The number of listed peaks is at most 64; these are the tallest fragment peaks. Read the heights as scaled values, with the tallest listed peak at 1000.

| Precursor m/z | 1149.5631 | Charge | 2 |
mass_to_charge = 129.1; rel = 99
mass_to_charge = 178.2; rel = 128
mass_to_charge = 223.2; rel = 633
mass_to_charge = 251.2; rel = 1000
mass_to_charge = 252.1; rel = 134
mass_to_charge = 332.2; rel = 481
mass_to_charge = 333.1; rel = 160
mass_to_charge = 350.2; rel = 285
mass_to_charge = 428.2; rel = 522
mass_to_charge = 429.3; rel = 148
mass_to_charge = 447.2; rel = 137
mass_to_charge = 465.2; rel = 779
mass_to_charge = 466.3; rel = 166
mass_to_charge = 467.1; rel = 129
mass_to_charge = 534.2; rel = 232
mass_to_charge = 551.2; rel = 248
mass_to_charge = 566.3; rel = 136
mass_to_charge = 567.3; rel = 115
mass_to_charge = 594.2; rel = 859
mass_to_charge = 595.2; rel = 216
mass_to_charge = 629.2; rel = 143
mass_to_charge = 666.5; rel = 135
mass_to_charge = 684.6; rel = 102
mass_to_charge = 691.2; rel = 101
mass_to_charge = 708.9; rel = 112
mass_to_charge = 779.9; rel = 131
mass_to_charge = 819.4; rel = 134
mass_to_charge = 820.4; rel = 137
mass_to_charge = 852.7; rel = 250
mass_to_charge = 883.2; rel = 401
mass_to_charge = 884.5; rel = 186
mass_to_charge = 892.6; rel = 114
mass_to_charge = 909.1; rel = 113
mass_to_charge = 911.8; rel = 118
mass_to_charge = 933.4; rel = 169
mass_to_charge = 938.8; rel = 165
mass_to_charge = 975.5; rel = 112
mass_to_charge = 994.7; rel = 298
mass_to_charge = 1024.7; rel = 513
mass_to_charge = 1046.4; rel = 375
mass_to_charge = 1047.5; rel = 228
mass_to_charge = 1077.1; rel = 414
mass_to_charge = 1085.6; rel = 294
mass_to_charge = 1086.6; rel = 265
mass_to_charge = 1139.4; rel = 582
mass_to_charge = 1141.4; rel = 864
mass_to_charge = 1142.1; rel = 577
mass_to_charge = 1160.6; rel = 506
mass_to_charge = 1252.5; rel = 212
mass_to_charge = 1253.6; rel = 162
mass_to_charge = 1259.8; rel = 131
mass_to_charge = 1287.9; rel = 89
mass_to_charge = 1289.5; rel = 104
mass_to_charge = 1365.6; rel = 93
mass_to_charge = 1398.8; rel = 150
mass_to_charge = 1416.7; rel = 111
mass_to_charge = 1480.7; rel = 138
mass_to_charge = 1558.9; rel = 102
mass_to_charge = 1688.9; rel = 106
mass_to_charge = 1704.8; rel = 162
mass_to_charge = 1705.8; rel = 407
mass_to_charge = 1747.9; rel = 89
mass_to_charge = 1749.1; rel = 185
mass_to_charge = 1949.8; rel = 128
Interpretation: HLVDEPQNLIKQNCDQFEK, 0.99
Modifications: none
Calculated mass: 2297.1110 Da
Intensity explained: 50%
Bonds covered: 11 of 18
Precursor neutral mass: 2297.112 Da
Assigned peaks:
551.2 y4
883.2 y7
1139.4 y9
1252.5 y10
1365.6 y11
1704.8 y14
1024.7 y17^2
251.2 b2
350.2 b3
465.2 b4
594.2 b5
691.2 b6
819.4 b7
933.4 b8
1046.4 b9
534.2 y4-17
332.2 b3-18
447.2 b4-18
223.2 a2
566.3 a5
466.3 b4 13C
595.2 b5 13C
1047.5 b9 13C
1253.6 y10 13C

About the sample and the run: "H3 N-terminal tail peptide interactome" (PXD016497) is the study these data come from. The sample was taken from Xenopus laevis. Recorded for this sample: material: egg extract; extract: biotinylated H3.3 N-terminal tail peptide pull-down, streptavidin beads. Digestion: trypsin. Instrument: Orbitrap Fusion (fragmentation by HCD). Fragment tolerance: 0.5 m/z.